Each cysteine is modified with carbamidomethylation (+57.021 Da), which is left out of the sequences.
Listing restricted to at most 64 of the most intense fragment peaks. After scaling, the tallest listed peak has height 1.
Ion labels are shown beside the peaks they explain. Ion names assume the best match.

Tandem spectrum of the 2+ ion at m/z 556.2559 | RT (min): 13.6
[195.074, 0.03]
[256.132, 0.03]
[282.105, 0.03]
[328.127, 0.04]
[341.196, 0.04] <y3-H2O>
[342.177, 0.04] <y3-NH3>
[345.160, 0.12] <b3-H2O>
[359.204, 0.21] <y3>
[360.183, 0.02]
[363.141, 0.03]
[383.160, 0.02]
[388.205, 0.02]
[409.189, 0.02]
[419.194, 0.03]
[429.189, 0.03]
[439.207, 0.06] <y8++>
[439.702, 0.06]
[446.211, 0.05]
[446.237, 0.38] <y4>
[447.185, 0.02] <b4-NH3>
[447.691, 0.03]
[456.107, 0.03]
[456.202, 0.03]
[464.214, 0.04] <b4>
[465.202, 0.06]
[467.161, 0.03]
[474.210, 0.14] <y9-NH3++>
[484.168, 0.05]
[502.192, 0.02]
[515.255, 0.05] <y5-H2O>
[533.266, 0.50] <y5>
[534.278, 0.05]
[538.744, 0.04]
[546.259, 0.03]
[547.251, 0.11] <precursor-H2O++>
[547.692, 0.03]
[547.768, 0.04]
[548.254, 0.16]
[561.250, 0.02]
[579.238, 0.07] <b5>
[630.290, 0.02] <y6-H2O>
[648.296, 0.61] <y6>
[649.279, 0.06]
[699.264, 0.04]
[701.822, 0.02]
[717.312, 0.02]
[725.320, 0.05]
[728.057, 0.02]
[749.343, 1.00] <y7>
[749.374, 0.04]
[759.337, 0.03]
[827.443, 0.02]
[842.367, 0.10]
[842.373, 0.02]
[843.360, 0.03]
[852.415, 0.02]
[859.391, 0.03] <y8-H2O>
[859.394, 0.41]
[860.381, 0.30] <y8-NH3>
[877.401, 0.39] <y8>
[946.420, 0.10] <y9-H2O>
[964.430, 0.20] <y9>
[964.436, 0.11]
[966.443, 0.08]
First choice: FSQTDSSPSR
ID confidence: confident
Modified residues: none
Molecular formula: C45H70N14O19
Calculated mass: 1110.4942 Da
Precursor error: +2.8 ppm
Share of listed intensity explained: 68%
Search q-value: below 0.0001
Taxon: Caulobacter vibrioides
Order not fixed by the main ion series: P8-R10

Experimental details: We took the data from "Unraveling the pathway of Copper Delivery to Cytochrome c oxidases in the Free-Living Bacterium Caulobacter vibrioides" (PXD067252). The analysed material came from Caulobacter vibrioides NA1000. The sample: strain: NA1000; material: whole cells. Protease used: trypsin. The experiment used timsTOF Pro as its mass spectrometer.